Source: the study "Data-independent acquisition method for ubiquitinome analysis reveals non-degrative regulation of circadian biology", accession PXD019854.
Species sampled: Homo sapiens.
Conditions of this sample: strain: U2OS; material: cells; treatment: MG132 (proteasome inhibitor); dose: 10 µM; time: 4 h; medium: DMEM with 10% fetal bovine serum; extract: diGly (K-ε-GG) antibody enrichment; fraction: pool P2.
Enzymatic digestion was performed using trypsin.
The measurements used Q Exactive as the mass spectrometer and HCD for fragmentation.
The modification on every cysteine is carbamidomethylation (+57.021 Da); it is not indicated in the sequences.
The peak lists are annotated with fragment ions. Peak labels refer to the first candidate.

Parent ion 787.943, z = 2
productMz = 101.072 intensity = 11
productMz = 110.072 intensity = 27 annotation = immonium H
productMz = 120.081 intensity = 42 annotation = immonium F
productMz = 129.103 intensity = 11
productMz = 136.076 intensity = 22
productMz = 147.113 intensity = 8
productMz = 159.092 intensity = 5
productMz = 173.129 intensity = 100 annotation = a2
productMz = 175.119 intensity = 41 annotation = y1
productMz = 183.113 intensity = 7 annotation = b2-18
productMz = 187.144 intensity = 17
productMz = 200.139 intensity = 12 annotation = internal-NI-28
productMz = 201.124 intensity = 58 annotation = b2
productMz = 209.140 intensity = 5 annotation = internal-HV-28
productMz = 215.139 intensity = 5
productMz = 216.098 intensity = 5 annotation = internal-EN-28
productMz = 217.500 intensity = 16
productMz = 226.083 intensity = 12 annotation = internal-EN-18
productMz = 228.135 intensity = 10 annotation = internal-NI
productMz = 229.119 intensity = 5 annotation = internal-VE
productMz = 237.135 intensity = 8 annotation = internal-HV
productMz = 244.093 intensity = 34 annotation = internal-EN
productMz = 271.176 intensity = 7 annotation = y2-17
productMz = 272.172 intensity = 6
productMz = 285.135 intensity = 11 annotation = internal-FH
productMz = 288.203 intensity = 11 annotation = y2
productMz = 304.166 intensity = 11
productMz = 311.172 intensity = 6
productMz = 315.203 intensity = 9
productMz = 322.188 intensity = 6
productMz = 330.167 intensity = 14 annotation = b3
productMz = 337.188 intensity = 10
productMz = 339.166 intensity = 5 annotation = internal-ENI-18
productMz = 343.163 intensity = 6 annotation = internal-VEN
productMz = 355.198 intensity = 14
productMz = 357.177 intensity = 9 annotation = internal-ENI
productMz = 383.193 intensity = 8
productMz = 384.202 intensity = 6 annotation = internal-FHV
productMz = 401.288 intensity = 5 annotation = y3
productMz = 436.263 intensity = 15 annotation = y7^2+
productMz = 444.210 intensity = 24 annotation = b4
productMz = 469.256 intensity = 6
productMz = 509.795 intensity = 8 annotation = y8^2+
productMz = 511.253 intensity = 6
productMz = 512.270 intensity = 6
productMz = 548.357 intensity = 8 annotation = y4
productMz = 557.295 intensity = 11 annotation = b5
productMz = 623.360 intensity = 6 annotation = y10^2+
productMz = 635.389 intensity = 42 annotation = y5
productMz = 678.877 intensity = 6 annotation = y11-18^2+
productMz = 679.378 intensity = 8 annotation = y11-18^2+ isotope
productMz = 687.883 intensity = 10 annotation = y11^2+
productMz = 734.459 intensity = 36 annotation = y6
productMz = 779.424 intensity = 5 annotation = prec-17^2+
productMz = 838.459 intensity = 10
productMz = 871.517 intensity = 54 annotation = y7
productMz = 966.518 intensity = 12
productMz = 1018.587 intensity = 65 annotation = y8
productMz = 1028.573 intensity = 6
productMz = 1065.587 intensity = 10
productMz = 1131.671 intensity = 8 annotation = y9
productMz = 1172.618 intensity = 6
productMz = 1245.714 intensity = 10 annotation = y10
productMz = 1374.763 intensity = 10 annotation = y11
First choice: TVENIFHVSFIIR
ID confidence: 99%
Molecular formula: C74H115N19O19
Calculated monoisotopic mass: 1573.8617 Da
Species: Homo sapiens
Neutral mass: 1573.871 Da
Order taken from the database: T1-V2